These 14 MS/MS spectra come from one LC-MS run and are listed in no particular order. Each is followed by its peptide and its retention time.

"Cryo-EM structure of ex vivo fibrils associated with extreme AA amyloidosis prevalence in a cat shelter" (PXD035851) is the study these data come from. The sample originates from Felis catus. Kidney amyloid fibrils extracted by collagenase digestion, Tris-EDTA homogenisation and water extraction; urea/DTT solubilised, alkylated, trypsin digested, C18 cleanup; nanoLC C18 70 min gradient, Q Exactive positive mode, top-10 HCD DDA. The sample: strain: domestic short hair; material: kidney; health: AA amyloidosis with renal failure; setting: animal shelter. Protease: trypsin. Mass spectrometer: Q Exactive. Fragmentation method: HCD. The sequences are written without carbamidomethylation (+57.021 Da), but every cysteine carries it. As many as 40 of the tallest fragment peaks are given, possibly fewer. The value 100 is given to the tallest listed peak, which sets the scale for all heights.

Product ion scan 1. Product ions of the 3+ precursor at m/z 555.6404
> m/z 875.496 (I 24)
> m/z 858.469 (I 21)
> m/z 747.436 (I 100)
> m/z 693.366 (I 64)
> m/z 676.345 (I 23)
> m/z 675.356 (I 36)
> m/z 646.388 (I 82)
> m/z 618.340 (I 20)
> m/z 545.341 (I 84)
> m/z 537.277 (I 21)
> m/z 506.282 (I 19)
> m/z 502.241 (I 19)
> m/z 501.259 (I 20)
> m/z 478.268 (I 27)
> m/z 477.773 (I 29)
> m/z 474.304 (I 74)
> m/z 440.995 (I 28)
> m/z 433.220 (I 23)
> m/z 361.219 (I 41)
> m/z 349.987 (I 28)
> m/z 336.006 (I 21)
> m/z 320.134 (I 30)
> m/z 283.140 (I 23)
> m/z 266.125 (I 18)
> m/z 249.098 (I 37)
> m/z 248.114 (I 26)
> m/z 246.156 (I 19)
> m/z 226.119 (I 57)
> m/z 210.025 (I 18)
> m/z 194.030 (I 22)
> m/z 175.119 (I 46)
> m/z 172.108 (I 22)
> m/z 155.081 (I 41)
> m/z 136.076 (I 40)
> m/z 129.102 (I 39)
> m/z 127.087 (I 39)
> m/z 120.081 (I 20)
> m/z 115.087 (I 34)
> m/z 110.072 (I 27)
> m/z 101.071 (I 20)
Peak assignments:
y1	175.119
y3	361.219
y4	474.304
y5	545.341
y6	646.388
y7	747.436
y8	875.496
b2	266.125
b5	537.277
b7	693.366
y3-H2O^2+	172.108
y8-NH3	858.469
y9-H2O^2+	477.773
y9-NH3^2+	478.268
y10-H2O^2+	506.282
b2-H2O	248.114
b2-NH3	249.098
b3-NH3	320.134
b4-NH3	433.220
b6-H2O	618.340
b7-H2O	675.356
b7-NH3	676.345
b10-H2O^2+	501.259
a1	101.071
internal GP-CO	127.087
internal GP	155.081
internal PQ	226.119
internal GPQ	283.140
immonium H	110.072
Call: QHALSVGPQTTALSVR
Assignment confidence: near certain, 99%
RT: 41.4 min

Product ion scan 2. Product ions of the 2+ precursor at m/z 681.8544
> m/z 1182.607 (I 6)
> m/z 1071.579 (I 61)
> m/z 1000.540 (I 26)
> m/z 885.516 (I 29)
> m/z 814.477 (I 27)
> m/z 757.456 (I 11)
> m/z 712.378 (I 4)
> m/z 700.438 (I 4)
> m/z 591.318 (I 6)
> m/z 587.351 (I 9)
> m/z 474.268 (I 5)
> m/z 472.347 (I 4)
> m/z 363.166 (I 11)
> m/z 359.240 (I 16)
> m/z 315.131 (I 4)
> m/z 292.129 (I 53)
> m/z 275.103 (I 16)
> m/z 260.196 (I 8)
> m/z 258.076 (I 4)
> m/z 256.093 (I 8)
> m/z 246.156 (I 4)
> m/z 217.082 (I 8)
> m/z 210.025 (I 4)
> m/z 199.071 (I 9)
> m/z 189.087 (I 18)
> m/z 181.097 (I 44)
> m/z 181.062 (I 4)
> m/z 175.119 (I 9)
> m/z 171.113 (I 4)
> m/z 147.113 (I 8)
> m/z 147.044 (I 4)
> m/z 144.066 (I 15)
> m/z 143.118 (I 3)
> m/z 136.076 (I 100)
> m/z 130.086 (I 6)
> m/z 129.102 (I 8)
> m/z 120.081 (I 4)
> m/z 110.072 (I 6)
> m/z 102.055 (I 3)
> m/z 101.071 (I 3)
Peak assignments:
y1	175.119
y2	246.156
y3	359.240
y4	474.268
y5	587.351
y6	700.438
y7	757.456
y8	814.477
y9	885.516
y10	1000.540
y11	1071.579
b2	292.129
b3	363.166
y12-NH3	1182.607
y12-H2O^2+	591.318
b2-NH3	275.103
internal GL-CO	143.118
internal GL	171.113
internal QAD	315.131
immonium Q	101.071
immonium Y	136.076
Call: YQADAGGLLDLAR
Assignment confidence: near certain, 99%
RT: 56.8 min

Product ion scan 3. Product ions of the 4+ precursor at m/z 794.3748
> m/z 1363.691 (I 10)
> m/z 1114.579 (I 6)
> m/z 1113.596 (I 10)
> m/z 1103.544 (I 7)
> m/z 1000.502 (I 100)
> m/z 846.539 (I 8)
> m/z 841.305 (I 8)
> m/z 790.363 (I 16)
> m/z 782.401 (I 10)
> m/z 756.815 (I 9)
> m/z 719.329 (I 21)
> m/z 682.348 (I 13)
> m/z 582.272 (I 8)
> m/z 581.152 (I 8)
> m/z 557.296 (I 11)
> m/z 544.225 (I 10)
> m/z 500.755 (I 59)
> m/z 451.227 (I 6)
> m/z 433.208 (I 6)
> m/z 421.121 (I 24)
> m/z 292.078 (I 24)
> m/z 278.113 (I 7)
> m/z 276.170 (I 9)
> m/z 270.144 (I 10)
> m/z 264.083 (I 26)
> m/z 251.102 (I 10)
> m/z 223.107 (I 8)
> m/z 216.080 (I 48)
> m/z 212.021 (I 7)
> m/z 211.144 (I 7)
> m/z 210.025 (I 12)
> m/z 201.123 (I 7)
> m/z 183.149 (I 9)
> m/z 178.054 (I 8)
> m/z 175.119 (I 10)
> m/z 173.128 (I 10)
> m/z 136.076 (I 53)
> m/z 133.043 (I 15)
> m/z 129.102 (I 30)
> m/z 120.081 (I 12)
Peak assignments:
y1	175.119
y3	451.227
y4	582.272
y5	719.329
y6	790.363
y8	1000.502
y8^2+	500.755
y9	1113.596
y9^2+	557.296
y11	1363.691
y11^2+	682.348
y13^2+	782.401
y19^2+	1103.544
b2	292.078
b3	421.121
b4	581.152
b6	841.305
b12^2+	756.815
a1	133.043
a2	264.083
internal SI-CO	173.128
internal LP-CO	183.149
internal SI	201.123
internal LP	211.144
internal SY-CO	223.107
internal SY	251.102
internal FK	276.170
internal PTTED	544.225
immonium F	120.081
immonium Y	136.076
Call: CMECIFKPTTEDVSISYLPLAHMFER
Assignment confidence: near certain, 99%
RT: 67.6 min

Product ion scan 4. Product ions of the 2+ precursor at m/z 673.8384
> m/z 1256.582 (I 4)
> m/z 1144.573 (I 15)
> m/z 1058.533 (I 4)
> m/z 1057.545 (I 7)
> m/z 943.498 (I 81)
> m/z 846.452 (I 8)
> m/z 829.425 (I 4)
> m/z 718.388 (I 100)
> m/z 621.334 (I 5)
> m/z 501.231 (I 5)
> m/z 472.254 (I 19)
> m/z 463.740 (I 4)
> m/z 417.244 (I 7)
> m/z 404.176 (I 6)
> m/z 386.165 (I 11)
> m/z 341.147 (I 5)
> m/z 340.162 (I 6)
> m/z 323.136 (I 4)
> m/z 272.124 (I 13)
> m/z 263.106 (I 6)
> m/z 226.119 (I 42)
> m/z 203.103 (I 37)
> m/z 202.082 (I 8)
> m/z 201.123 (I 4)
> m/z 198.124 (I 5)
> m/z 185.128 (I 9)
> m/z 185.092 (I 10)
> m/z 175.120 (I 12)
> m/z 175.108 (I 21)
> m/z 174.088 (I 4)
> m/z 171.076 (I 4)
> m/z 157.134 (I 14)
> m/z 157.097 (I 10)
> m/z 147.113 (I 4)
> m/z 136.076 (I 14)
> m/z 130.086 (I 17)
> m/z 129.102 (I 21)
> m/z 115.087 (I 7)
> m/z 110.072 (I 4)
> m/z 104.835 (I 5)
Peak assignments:
y1	175.120
y3	417.244
y5	621.334
y6	718.388
y7	846.452
y8	943.498
y8^2+	472.254
y9	1057.545
y10	1144.573
b2	203.103
b4	404.176
b5	501.231
y7-NH3	829.425
y8-NH3^2+	463.740
b2-H2O	185.092
b3-H2O	272.124
b4-H2O	386.165
a2	175.108
internal SN-CO	174.088
internal PQ-CO	198.124
internal SN	202.082
internal PQ	226.119
internal NPQ	340.162
Call: TTSNPQPGFLER
Assignment confidence: near certain, 99%
RT: 41.9 min

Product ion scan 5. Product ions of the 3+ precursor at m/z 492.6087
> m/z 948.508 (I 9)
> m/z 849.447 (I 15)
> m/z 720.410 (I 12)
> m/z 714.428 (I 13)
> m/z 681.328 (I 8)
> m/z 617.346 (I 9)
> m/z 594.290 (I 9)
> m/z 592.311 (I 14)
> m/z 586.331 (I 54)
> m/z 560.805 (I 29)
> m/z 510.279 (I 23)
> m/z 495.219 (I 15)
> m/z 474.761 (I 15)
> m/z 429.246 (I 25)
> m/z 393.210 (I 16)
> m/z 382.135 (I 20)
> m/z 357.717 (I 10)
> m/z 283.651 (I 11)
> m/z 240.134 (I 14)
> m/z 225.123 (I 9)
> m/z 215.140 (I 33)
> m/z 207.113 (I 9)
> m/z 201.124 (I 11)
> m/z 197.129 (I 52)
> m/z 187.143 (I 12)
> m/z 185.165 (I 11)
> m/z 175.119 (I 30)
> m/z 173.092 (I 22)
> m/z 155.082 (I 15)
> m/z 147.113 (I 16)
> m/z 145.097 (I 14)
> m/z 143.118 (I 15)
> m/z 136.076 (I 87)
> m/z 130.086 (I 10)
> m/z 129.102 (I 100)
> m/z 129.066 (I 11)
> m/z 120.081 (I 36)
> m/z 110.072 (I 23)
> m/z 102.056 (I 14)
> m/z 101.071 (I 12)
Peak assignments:
y1	147.113
y4	429.246
y5	592.311
y6	720.410
y7	849.447
y8	948.508
y8^2+	474.761
y9^2+	510.279
y10^2+	560.805
y11^2+	617.346
y1-H2O	129.102
y1-NH3	130.086
y2-NH3	201.124
b2-H2O	225.123
a1	102.056
a2	215.140
immonium Y	136.076
Call: ELLTAVEKYPNAK
Assignment confidence: near certain, 99%
RT: 42.4 min

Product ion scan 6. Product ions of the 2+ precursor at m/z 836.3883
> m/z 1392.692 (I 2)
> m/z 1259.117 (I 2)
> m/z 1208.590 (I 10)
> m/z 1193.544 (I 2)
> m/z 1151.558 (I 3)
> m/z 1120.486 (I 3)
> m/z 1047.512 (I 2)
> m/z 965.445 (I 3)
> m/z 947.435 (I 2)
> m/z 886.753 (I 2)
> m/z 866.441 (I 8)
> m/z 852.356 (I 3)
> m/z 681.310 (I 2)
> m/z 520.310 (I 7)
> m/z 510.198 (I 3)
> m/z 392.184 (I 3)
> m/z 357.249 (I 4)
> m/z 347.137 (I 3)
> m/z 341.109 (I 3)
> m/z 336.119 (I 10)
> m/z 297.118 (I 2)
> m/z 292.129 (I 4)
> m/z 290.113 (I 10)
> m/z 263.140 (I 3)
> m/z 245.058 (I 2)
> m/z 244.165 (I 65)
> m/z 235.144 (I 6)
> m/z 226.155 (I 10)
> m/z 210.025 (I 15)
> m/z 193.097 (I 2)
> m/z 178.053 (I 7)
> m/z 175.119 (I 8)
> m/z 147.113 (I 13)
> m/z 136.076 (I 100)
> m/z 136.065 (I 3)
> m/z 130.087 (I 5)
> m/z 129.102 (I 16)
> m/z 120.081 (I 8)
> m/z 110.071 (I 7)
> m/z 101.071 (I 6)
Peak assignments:
y1	147.113
y2	244.165
y3	357.249
y4	520.310
y7	866.441
y10	1151.558
y11	1208.590
b3	336.119
y1-H2O	129.102
y1-NH3	130.087
y2-H2O	226.155
internal VY-CO	235.144
internal VY	263.140
internal YQ	292.129
internal SCV	347.137
internal SCVY	510.198
immonium Q	101.071
immonium Y	136.076
Call: DGYQGDGLSCVYIPK
Assignment confidence: near certain, 99%
RT: 54.6 min

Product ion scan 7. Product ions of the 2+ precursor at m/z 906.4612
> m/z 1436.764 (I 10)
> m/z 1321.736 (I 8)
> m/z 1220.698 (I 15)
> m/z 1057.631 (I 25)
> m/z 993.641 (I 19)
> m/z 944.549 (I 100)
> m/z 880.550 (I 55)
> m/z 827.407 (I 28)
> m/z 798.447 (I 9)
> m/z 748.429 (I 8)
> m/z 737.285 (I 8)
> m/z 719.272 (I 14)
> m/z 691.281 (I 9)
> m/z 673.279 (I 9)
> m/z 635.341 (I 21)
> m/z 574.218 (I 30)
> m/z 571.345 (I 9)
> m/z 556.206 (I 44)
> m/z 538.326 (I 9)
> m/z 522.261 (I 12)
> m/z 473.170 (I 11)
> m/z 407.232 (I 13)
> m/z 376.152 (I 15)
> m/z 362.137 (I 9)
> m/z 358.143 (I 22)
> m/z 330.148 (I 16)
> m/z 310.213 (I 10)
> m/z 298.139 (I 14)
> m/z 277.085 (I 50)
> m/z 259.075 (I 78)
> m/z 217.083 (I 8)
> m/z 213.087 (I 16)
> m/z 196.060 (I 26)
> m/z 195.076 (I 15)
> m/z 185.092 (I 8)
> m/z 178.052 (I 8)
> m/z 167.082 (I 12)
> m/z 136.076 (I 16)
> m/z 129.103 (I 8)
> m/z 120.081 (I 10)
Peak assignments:
y3	407.232
y4	522.261
y5	635.341
y6	748.429
y8	944.549
y9	1057.631
y10	1220.698
y11	1321.736
y12	1436.764
b2	277.085
b3	376.152
y1-H2O	129.103
y5-CH4SO	571.345
y8-CH4SO	880.550
b2-CH4SO	213.087
b2-H2O	259.075
b3-H2O	358.143
b4-H2O	473.170
b5-H2O	574.218
b6-H2O	737.285
internal DT	217.083
internal LPV	310.213
internal M[+15.9949]VD	362.137
internal PVILD	538.326
immonium Y	136.076
Call: EM[+15.9949]VDTYLPVILDM[+15.9949]IK
Assignment confidence: near certain, 99%
RT: 69.2 min

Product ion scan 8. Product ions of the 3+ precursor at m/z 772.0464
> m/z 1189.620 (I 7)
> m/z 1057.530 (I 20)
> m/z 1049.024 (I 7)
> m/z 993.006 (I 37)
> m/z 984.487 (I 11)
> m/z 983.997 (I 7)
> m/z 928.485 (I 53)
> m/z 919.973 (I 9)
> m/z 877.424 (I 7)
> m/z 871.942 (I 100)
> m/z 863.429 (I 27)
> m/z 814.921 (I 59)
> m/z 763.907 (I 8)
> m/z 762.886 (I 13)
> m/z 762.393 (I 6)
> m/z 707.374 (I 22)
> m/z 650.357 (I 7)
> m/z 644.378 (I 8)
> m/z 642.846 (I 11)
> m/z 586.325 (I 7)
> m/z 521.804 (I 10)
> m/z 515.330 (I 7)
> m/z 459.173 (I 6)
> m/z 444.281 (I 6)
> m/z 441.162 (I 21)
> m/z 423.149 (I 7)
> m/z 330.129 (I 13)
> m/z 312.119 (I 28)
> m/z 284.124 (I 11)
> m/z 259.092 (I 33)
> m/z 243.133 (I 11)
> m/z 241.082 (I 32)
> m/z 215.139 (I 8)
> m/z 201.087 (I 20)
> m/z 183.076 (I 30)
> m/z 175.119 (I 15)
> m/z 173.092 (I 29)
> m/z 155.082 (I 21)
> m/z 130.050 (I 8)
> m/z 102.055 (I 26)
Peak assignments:
y1	175.119
y4	515.330
y5	644.378
y8^2+	521.804
y9^2+	586.325
y10^2+	650.357
y11^2+	707.374
y13^2+	814.921
y14^2+	871.942
y15^2+	928.485
y16^2+	993.006
y17^2+	1057.530
b2	201.087
b3	330.129
b4	459.173
y12-H2O^2+	762.393
y12-NH3^2+	762.886
y14-NH3^2+	863.429
y15-NH3^2+	919.973
y16-H2O^2+	983.997
y16-NH3^2+	984.487
y17-NH3^2+	1049.024
b2-H2O	183.076
b3-H2O	312.119
b4-H2O	441.162
a1	102.055
a2	173.092
internal EL-CO	215.139
internal EE-H2O	241.082
internal EL	243.133
internal EE	259.092
Call: EAEELNSQNQERLEEVLQR
Assignment confidence: near certain, 99%
RT: 49.1 min

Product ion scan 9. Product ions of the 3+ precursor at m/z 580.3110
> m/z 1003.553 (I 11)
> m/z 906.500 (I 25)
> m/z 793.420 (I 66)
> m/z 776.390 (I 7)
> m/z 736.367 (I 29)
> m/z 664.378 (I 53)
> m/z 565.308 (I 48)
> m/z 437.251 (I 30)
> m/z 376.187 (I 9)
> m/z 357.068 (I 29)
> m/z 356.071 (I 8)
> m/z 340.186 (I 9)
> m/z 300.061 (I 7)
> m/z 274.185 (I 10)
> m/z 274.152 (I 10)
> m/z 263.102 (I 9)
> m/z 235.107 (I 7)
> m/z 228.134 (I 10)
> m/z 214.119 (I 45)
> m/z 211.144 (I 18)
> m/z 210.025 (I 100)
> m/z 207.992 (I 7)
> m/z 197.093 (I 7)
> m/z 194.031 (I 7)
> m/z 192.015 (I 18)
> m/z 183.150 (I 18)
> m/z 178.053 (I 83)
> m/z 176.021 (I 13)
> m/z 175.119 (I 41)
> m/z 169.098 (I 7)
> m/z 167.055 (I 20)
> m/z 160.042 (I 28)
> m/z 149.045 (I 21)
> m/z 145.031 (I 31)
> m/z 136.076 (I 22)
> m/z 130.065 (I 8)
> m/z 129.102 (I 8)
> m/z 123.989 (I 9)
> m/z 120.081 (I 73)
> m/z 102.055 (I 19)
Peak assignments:
y1	175.119
y2	274.185
y3	437.251
y4	565.308
y5	664.378
y6	793.420
y7	906.500
y8	1003.553
b2	214.119
b6	736.367
y6-NH3	776.390
b2-NH3	197.093
internal PL-CO	183.150
internal PL	211.144
internal NL	228.134
internal FD-CO	235.107
internal FD	263.102
internal PLE	340.186
internal LFD	376.187
immonium E	102.055
immonium F	120.081
immonium Y	136.076
Call: VNLFDFPLEVQYVR
Assignment confidence: near certain, 99%
RT: 72.3 min

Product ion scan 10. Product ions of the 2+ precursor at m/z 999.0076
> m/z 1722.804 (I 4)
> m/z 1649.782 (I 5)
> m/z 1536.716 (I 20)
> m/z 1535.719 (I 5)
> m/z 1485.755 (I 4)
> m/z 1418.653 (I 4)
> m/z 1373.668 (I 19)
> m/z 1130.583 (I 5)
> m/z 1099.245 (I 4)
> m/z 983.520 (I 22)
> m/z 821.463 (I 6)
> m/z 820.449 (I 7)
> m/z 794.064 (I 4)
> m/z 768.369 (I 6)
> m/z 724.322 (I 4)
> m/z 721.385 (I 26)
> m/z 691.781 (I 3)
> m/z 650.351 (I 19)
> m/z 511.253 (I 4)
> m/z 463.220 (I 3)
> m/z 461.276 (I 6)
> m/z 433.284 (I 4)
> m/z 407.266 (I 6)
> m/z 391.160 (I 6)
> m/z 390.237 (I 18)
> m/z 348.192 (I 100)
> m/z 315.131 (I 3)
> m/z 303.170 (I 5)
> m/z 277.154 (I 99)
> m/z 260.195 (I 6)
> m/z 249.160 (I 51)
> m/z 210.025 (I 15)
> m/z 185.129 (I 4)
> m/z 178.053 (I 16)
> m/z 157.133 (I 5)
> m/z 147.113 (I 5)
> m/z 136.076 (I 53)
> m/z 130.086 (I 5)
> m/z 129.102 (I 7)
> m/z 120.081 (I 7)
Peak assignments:
y1	147.113
y2	260.195
y3	407.266
y5	650.351
y6	721.385
y7	820.449
y8	983.520
y9	1130.583
y11	1373.668
y12	1536.716
b2	277.154
b3	348.192
b4	461.276
y1-H2O	129.102
y1-NH3	130.086
y3-NH3	390.237
a2	249.160
a4	433.284
internal AL-CO	157.133
internal AL	185.129
internal ANE	315.131
internal DQF	391.160
internal ALYD	463.220
internal YALY	511.253
immonium F	120.081
immonium Y	136.076
Call: LYALYDQFYVANEFLK
Assignment confidence: near certain, 99%
RT: 71.9 min

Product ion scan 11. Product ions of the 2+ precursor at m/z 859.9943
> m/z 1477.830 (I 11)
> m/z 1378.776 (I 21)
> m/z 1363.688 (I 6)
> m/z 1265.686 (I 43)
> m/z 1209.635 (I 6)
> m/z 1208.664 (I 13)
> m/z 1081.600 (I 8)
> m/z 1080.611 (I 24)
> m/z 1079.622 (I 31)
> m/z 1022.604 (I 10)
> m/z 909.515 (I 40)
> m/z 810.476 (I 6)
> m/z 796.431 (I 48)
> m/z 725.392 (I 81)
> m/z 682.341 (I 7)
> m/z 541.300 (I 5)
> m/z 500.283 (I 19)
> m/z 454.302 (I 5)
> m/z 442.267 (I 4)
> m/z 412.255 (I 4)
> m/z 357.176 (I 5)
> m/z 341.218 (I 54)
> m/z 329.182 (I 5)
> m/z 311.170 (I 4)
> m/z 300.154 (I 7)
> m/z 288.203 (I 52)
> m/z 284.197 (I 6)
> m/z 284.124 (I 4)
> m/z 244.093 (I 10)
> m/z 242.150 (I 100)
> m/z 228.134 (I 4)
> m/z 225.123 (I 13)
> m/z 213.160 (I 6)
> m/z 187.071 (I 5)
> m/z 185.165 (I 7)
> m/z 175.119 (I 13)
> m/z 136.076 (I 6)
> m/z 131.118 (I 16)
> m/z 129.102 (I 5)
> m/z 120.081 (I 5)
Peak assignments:
y1	175.119
y2	288.203
y4	500.283
y6	725.392
y7	796.431
y8	909.515
y9	1022.604
y10	1079.622
y11	1208.664
y12	1265.686
y13	1378.776
y14	1477.830
b2	242.150
b3	341.218
b4	454.302
b8	810.476
b2-NH3	225.123
internal VL-CO	185.165
internal GE	187.071
internal VL	213.160
internal QV	228.134
internal GEG	244.093
internal GLL	284.197
internal LGE	300.154
internal LGEG	357.176
Call: LQVLGEGLLAPQPDLR
Assignment confidence: near certain, 99%
RT: 62.0 min

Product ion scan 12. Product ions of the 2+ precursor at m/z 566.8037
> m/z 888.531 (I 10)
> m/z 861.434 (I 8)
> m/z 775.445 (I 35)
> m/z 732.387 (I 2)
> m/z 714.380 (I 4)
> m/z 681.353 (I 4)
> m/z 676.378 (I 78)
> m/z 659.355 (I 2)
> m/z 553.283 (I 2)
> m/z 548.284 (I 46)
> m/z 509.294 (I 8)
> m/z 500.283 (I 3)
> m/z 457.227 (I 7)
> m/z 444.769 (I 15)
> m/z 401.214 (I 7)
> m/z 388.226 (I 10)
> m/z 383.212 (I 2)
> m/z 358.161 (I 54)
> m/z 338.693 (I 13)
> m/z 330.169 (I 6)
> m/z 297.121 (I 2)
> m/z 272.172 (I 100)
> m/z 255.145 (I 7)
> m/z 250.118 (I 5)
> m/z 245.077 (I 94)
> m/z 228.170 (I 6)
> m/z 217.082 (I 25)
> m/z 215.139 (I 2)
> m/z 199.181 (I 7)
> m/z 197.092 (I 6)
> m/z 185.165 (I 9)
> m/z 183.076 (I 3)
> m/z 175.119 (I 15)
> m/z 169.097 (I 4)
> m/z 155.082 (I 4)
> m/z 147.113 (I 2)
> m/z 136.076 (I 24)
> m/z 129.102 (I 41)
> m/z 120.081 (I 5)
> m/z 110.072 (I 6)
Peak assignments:
y1	175.119
y2	272.172
y3	401.214
y4	548.284
y5	676.378
y5^2+	338.693
y6	775.445
y6^2+	388.226
y7	888.531
y7^2+	444.769
y8^2+	509.294
b2	245.077
b3	358.161
b4	457.227
b6	732.387
b7	861.434
y2-NH3	255.145
y5-NH3	659.355
y8-H2O^2+	500.283
b6-H2O	714.380
a2	217.082
a3	330.169
internal VK	228.170
immonium F	120.081
Call: DELVKFEPR
Assignment confidence: near certain, 99%
RT: 42.9 min

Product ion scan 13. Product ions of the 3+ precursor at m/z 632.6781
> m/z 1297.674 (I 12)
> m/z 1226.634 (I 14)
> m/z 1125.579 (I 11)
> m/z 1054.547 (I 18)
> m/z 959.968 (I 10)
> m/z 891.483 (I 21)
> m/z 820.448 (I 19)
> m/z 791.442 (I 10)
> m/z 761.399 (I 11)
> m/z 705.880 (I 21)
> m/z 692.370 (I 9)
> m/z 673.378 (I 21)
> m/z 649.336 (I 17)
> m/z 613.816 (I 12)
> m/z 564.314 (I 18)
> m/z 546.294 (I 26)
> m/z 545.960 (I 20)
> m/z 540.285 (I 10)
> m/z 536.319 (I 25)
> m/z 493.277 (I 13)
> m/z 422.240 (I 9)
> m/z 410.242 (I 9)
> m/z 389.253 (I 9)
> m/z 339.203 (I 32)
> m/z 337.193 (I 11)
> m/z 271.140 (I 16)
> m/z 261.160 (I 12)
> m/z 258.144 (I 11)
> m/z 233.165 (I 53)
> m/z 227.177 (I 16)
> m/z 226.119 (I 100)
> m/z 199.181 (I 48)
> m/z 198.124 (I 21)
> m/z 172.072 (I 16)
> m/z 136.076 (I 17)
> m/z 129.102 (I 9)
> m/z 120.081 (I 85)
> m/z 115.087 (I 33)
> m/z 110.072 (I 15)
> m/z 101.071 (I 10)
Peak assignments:
y3	389.253
y4	536.319
y5	673.378
y5^2+	337.193
y6	820.448
y7	891.483
y8	1054.547
y9	1125.579
y10	1226.634
y10^2+	613.816
y11	1297.674
y11^2+	649.336
y12^2+	705.880
y14^3+	545.960
b2	261.160
y13-NH3^2+	761.399
a2	233.165
internal PQ-CO	198.124
internal PQ	226.119
internal PQL	339.203
internal PQLA	410.242
immonium Q	101.071
immonium H	110.072
immonium F	120.081
immonium Y	136.076
y14^3+ isotope	546.294
Call: LFPQLATAYAFHFLTR
Assignment confidence: near certain, 99%
RT: 69.6 min

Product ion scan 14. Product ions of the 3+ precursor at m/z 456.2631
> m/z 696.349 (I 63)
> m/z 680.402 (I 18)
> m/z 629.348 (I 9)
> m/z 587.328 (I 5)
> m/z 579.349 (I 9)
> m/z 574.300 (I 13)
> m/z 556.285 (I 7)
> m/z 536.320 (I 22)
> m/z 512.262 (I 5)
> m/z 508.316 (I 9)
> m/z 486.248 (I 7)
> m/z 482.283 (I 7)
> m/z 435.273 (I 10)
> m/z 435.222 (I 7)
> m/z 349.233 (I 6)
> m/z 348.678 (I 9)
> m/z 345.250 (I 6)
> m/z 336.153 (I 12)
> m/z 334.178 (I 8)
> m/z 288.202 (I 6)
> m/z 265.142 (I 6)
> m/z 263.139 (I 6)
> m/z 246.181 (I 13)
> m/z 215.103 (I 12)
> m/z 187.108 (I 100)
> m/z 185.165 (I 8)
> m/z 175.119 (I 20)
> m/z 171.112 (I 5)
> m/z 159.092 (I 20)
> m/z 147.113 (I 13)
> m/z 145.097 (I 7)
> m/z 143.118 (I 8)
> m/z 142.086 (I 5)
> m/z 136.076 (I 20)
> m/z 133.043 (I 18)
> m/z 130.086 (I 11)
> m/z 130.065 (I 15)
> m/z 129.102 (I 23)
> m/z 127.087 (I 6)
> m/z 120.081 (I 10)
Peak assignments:
y1	147.113
y2	246.181
y3	345.250
y4	508.316
y5	579.349
y6	680.402
b5	574.300
y1-H2O	129.102
y1-NH3	130.086
b5-H2O	556.285
internal AYV	334.178
internal TAY	336.153
internal TAYV	435.222
immonium Y	136.076
immonium W	159.092
Call: KASTWLTAYVVK
Assignment confidence: near certain, 99%
RT: 49.8 min